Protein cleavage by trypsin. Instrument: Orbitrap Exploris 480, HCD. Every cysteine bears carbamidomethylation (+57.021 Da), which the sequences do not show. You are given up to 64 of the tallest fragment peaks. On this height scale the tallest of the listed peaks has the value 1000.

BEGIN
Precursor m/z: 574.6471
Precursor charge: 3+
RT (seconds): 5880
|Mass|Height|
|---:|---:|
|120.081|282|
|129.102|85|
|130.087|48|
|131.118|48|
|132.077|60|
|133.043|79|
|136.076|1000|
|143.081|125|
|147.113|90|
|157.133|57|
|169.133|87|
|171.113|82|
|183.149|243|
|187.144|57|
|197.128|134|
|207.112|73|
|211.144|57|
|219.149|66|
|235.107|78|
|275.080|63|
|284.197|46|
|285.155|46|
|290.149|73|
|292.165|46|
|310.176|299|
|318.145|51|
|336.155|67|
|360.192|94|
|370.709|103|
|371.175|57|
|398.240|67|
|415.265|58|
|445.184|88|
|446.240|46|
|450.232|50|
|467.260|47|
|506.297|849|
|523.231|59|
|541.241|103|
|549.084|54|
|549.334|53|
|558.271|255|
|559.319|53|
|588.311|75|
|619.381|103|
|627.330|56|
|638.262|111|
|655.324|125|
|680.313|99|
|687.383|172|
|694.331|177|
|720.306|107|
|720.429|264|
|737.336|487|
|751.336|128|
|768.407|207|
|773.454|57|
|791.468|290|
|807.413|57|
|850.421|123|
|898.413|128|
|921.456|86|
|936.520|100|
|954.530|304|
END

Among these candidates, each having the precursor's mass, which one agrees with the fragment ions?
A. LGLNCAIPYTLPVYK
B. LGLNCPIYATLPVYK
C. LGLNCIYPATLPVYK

The answer is B. Matched ions (b and y): 9 for A, 13 for B and 10 for C.

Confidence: 0.99
Interpreted peaks: y1-H2O at 129.102 | y1-NH3 at 130.087 | C(cam) immonium at 133.043 | Y immonium at 136.076 | y1 at 147.113 | internal-PV-CO at 169.133 | b2 at 171.113 | internal-PI-CO at 183.149 | internal-PV at 197.128 | internal-YA-CO at 207.112 | internal-PI at 211.144 | internal-YA at 235.107 | internal-NC at 275.080 | b3 at 284.197 | internal-GLN at 285.155 | y2-H2O at 292.165 | y2 at 310.176 | internal-YAT-H2O at 318.145 | internal-YAT at 336.155 | internal-PVY at 360.192 | internal-CPI at 371.175 | b4 at 398.240 | internal-GLNC at 445.184 | y4 at 506.297 | b5-NH3 at 541.241 | b5 at 558.271 | y5 at 619.381 | a6 at 627.330 | b6 at 655.324 | y6 at 720.429 | b7 at 768.407 | y7-H2O at 773.454 | y7 at 791.468 | y8-H2O at 936.520 | y8 at 954.530